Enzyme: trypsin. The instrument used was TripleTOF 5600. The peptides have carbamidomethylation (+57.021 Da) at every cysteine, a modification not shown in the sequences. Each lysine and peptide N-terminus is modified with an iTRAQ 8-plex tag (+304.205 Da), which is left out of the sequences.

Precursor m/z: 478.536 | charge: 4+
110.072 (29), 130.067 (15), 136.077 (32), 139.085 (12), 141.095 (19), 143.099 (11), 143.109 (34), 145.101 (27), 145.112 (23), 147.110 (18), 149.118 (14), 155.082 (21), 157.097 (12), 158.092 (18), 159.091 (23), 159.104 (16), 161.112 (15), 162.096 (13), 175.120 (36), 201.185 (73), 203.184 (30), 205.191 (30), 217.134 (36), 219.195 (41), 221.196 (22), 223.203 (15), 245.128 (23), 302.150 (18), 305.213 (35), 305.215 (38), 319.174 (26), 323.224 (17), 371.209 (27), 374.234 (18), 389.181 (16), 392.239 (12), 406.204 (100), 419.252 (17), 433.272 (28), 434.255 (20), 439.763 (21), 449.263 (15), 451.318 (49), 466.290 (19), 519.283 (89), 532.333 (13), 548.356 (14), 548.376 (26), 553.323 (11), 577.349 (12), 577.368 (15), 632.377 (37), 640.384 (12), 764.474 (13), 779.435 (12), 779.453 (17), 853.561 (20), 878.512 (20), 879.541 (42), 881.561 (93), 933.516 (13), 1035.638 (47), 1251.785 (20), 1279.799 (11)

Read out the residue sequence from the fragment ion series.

The precursor sits at m/z 478.536 with charge 4+, so the neutral mass is 1910.115 Da.

Take water plus a proton (19.018) as the start and read the y series from the C-terminus:
y1 175.120: +156.102 = R
y3 319.174: +144.054 = a gap that fits G + S (order open)
y4 406.204: +87.030 = S
y5 519.283: +113.079 = L/I
y6 632.377: +113.094 = L/I
y7 779.435: +147.058 = F
y9 933.516: +154.081 = a gap that fits G + P (order open)
Whole peptide (MH+) minus the last y ion: 977.61 = a stretch of undetermined residues

b ladder, starting at 1.007 for a proton, read from the N-terminus:
b1 392.239: +391.232 = S with the terminal +304.21
b2 449.263: +57.024 = G
b3 881.561: +432.298 = K(+304.21)
b5 1035.638: +154.077 = a gap that fits G + P (order open)

Joining the ladders at b 881.561 and y 933.516: 97.05 = P
Joining the ladders at b 1035.638 and y 933.516: 57.02 = G
Joining the ladders at b 1035.638 and y 779.435: 97.06 = P

Putting the steps together: SGKPGPFLLS[gap 144.054]R. This is not a full sequence. L stands for leucine or isoleucine, which have the same mass.

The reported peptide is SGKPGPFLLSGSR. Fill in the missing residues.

GS accounts for the 144.054 gap (calc. 144.053).
Its calculated mass is 1910.120 Da, and the precursor gives 1910.115.

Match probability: 0.99
Assignments:
- 158.092: y1-NH3
- 175.120: y1
- 245.128: y2-NH3
- 302.150: y3-NH3
- 305.213: intact tag
- 319.174: y3
- 389.181: y4-NH3
- 392.239: b1
- 406.204: y4
- 449.263: b2
- 519.283: y5
- 632.377: y6
- 640.384: b7 2+
- 779.435: y7
- 853.561: a3
- 881.561: b3
- 933.516: y9
- 1035.638: b5